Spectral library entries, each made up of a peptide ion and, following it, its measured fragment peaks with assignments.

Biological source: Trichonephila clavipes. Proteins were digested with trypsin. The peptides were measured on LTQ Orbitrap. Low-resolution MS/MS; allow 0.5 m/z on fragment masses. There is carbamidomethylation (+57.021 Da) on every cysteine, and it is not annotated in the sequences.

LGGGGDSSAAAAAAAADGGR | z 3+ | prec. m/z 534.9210
175.2 | 1
232.0 | 2
246.3 | 1
250.3 | 1
274.0 | 3
289.3 | 13 y3
309.3 | 2 y7++
329.0 | 1
356.2 | 2
361.4 | 1
386.5 | 2
404.2 | 32 y4
409.1 | 3
422.8 | 4 b11++
427.1 | 3
445.1 | 2
446.3 | 1
449.2 | 2 b12-H2O++
457.3 | 5
458.1 | 12 b12++ or y5-NH3
463.4 | 1
464.3 | 2
469.0 | 1
472.8 | 7
475.4 | 41 y5
480.2 | 1
484.1 | 1
485.0 | 2 b13-H2O++
491.4 | 1
493.6 | 65 b13++
494.5 | 1
498.1 | 3
498.8 | 20
500.2 | 2
506.3 | 2
510.4 | 1
511.4 | 3
515.3 | 7
516.5 | 6
517.4 | 19
520.4 | 14 b14-H2O++
525.1 | 4
526.0 | 5
528.3 | 3 y6-H2O
546.4 | 27 y6
556.0 | 1
564.6 | 100 b15++
597.2 | 1
600.1 | 60 b16++
616.9 | 1
617.6 | 20 y7
644.4 | 1
657.8 | 8 b17++
670.5 | 2
686.2 | 6
688.6 | 4
708.1 | 1
714.8 | 5 b19++
717.0 | 2
759.6 | 1
773.3 | 1
826.4 | 1
844.4 | 4 b11
915.3 | 8
917.9 | 1
968.4 | 1
986.2 | 5
986.9 | 2
1039.6 | 1
1224.3 | 2
1368.1 | 1
Match probability: 99%

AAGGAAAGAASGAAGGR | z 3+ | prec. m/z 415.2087
126.2 | 4
129.0 | 2
130.2 | 3
142.9 | 8
147.1 | 3
175.2 | 9 y1
176.2 | 6
177.2 | 2
195.2 | 4
200.0 | 3
207.1 | 3
228.1 | 14
232.3 | 13 y2
244.3 | 15
250.1 | 6
251.1 | 9
278.2 | 5
279.2 | 8
285.2 | 3
287.1 | 4
288.2 | 14 y7++
289.2 | 77 y3
290.2 | 2
299.7 | 3
311.9 | 27
319.2 | 2
323.7 | 7 y8++
328.2 | 7 b5
335.1 | 10 b10++
337.0 | 3
339.2 | 11
340.2 | 56
343.5 | 3
356.4 | 3
357.3 | 11
360.2 | 42 y4
361.7 | 5
369.1 | 3
370.0 | 6
374.0 | 3
377.1 | 3
378.5 | 44 b11++
380.2 | 5
382.9 | 6
386.1 | 4
387.1 | 3
387.8 | 5 y10++
390.7 | 7
392.9 | 5
395.1 | 3
396.3 | 30
397.2 | 62
398.0 | 46
399.3 | 9
403.4 | 19
405.5 | 28
406.4 | 28
428.6 | 3
431.4 | 10 y5
442.7 | 41 b13++
449.7 | 8
458.8 | 4 y12++
470.2 | 6
478.2 | 100 b14++
479.5 | 3
485.2 | 7
488.5 | 28 y6
506.7 | 13 b15++
508.1 | 13
522.8 | 3 y14++
527.2 | 3 b8
530.2 | 6
542.3 | 47
543.0 | 7
545.4 | 5
551.2 | 27 y15++
557.2 | 4
568.4 | 5
575.3 | 10 y7
585.5 | 3
598.3 | 9 b9
602.3 | 52
613.4 | 5
622.4 | 21
628.4 | 11
633.4 | 4
637.4 | 2
646.5 | 4
652.1 | 4
655.3 | 3
663.3 | 5
669.3 | 13 b10
681.4 | 9
690.5 | 11
700.4 | 5
742.4 | 2
756.3 | 8 b11
813.4 | 9 b12
884.4 | 11 b13
1026.5 | 6
Match probability: 99%

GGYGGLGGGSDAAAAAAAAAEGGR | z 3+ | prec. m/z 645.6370
232.2 | 4 y2
271.0 | 3
288.2 | 3
289.2 | 23 y3
322.2 | 5
343.1 | 1
358.1 | 4
381.3 | 1
386.2 | 1
400.3 | 2 y4-H2O
414.2 | 2
418.3 | 27 y4
426.1 | 1
445.4 | 1
452.9 | 5
458.4 | 1
471.3 | 4 y5-H2O
485.1 | 1
487.4 | 1
489.4 | 35 y5
490.5 | 1 y5 isotope
495.6 | 1
505.1 | 3
510.8 | 2
513.1 | 1
514.3 | 5
516.6 | 1
542.5 | 2
545.6 | 2
546.3 | 7 b14++
551.1 | 1
558.2 | 2
560.3 | 19 y6
562.2 | 3 b7
565.1 | 1
566.8 | 4
572.7 | 2
581.0 | 1
581.7 | 18 b15++
585.6 | 1
587.4 | 1
592.2 | 3
597.2 | 1
600.0 | 11
601.3 | 3 b8-H2O
603.3 | 1
609.5 | 5
615.5 | 4
617.1 | 20 b16++
621.8 | 2
626.7 | 3
627.5 | 26
630.7 | 2
631.4 | 14 y7
634.1 | 1
635.7 | 6
636.6 | 8
652.7 | 18 b17++
678.6 | 10
686.3 | 1
688.2 | 61 b18++
693.5 | 1
702.4 | 7 y8
707.2 | 1
716.0 | 2 y18++
721.5 | 2
723.7 | 97 b19++
725.1 | 1
728.1 | 1
729.2 | 2
750.2 | 1
759.3 | 100 b20++
763.6 | 1
773.4 | 2 y9
800.0 | 2
809.5 | 1
813.7 | 1
823.7 | 47 b21++
825.1 | 1
829.2 | 1
834.7 | 2
844.4 | 2 y10
852.3 | 19 b22++
859.7 | 2
880.7 | 9 b23++
881.5 | 1
942.2 | 1
945.5 | 1
984.8 | 2
1002.6 | 1
1020.3 | 3 b13
1061.3 | 2
1091.3 | 3
1128.7 | 2
1142.4 | 2
1162.3 | 3
1233.4 | 2
1236.8 | 2
1304.6 | 3 b17
1375.3 | 1
Match probability: 99%